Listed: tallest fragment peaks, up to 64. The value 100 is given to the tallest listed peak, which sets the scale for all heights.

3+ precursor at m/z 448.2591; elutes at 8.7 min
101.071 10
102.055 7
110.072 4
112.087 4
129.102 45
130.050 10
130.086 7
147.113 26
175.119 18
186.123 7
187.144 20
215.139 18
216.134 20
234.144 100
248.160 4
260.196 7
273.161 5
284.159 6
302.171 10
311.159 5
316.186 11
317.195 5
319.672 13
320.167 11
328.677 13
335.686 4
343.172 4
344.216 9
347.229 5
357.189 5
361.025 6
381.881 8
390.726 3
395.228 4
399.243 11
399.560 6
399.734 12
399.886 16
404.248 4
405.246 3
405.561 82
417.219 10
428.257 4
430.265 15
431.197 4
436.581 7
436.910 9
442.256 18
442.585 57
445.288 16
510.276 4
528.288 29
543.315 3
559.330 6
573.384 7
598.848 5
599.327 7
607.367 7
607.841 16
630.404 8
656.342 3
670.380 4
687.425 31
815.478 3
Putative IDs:
* [Acetyl]-SGRGKQGGKARAK, 0.99
Mods: acetylation on the N-terminus | Error: -2.6 ppm | Backbone bonds with an ion: 8 of 12 | Neutral mass: 1341.755 Da | Order taken from the database: G2-R3, G4-K5, A10-A12
Explained peaks:
147.113,y1
445.288,y4
573.384,y5
630.404,y6
687.425,y7
344.216,y7++
815.478,y8
607.367,y12++
405.246,y12+++
130.050,b1
343.172,b3
528.288,b5
656.342,b6
328.677,b6++
357.189,b7++
129.102,y1-H2O
130.086,y1-NH3
428.257,y4-NH3
399.734,y8-NH3++
598.848,y12-NH3++
510.276,b5-H2O
319.672,b6-H2O++
320.167,b6-NH3++
102.055,a1
442.256,precursor-H2O+++
442.585,precursor-NH3+++
399.243,int GRGK
101.071,immonium Q
112.087,immonium R-NH3

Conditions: Species: Homo sapiens. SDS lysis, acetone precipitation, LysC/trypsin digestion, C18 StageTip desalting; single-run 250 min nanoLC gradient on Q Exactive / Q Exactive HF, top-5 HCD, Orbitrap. Recorded for this sample: material: cell line; strain: TYKNUCP. Digestion of the proteins employed trypsin. Note that fragmentation was by HCD.